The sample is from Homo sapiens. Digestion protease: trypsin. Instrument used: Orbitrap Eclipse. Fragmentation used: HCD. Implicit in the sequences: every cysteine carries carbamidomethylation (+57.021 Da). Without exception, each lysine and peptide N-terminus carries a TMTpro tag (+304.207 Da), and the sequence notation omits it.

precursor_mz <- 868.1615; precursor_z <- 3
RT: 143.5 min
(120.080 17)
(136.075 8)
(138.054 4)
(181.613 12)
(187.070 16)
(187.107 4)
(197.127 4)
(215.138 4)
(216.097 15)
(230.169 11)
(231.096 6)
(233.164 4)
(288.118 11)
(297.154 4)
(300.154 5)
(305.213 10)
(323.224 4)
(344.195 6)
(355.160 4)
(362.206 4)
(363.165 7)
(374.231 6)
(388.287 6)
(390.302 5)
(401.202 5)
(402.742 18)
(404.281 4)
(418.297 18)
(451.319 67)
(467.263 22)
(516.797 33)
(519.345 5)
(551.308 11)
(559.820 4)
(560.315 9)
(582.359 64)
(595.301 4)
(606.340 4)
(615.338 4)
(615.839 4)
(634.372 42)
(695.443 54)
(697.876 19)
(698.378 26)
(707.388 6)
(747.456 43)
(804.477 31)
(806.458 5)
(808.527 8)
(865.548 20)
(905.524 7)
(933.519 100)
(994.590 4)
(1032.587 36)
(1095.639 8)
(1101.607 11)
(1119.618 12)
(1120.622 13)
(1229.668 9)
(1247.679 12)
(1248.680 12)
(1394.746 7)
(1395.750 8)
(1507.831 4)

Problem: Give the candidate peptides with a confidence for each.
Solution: {"ITDIGEVSQFLTEGIIMK": 0.99}

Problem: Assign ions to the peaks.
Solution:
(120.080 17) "immonium F"
(136.075 8) "none"
(138.054 4) "none"
(181.613 12) "none"
(187.070 16) "int GE"
(187.107 4) "int VS"
(197.127 4) "int LT-H2O"
(215.138 4) "int LT"
(216.097 15) "int SQ"
(230.169 11) "none"
(231.096 6) "int TE"
(233.164 4) "none"
(288.118 11) "int TEG"
(297.154 4) "none"
(300.154 5) "int IGE"
(305.213 10) "cleaved tag"
(323.224 4) "none"
(344.195 6) "int FLT-H2O"
(355.160 4) "none"
(362.206 4) "int FLT"
(363.165 7) "int SQF"
(374.231 6) "none"
(388.287 6) "none"
(390.302 5) "a1"
(401.202 5) "int LTEG"
(402.742 18) "none"
(404.281 4) "none"
(418.297 18) "b1"
(451.319 67) "y1"
(467.263 22) "none"
(516.797 33) "none"
(519.345 5) "b2"
(551.308 11) "none"
(559.820 4) "none"
(560.315 9) "none"
(582.359 64) "y2"
(595.301 4) "none"
(606.340 4) "none"
(615.338 4) "none"
(615.839 4) "none"
(634.372 42) "b3"
(695.443 54) "y3"
(697.876 19) "none"
(698.378 26) "none"
(707.388 6) "none"
(747.456 43) "b4"
(804.477 31) "b5"
(806.458 5) "none"
(808.527 8) "y4"
(865.548 20) "y5"
(905.524 7) "a6"
(933.519 100) "b6"
(994.590 4) "y6"
(1032.587 36) "b7"
(1095.639 8) "y7"
(1101.607 11) "b8-H2O"
(1119.618 12) "b8"
(1120.622 13) "b8 iso1"
(1229.668 9) "b9-H2O"
(1247.679 12) "b9"
(1248.680 12) "b9 iso1"
(1394.746 7) "b10"
(1395.750 8) "b10 iso1"
(1507.831 4) "b11"